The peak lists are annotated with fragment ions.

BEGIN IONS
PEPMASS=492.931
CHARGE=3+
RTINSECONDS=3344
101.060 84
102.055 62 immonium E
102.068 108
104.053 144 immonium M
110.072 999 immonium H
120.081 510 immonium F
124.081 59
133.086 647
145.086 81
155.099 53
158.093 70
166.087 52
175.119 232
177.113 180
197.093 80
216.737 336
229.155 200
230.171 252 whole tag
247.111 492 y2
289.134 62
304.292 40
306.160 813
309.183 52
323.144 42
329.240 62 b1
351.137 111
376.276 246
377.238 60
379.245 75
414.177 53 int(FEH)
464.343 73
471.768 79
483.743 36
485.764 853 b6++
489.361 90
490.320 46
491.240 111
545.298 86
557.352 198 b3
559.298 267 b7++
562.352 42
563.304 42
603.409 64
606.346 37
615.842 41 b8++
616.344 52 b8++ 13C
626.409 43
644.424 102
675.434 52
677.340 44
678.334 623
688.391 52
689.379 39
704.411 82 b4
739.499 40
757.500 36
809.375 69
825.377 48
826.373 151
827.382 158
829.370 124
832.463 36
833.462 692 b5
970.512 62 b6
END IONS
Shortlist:
* (tmt)-VLDFEHFLPM (99%)
Calculated mass: 1475.7686 Da; Share of listed intensity explained: 45%; Backbone bonds with an ion: 7 of 9; Precursor neutral mass: 1475.771 Da; Cleavage: one end was not made by the enzyme

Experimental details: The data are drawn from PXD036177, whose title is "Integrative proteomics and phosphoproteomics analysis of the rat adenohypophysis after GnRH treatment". Origin (species): Rattus norvegicus. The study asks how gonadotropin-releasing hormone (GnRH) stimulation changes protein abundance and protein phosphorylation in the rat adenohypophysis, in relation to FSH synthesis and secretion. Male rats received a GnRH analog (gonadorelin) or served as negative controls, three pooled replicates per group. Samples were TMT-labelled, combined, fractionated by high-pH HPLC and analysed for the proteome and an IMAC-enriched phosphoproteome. Conditions of this sample: material: adenohypophysis; multiplexed conditions: negative control and GnRH (gonadorelin) treated. Proteins were subjected to digestion with trypsin. Fragmentation was carried out by HCD, with Q Exactive HF as the instrument.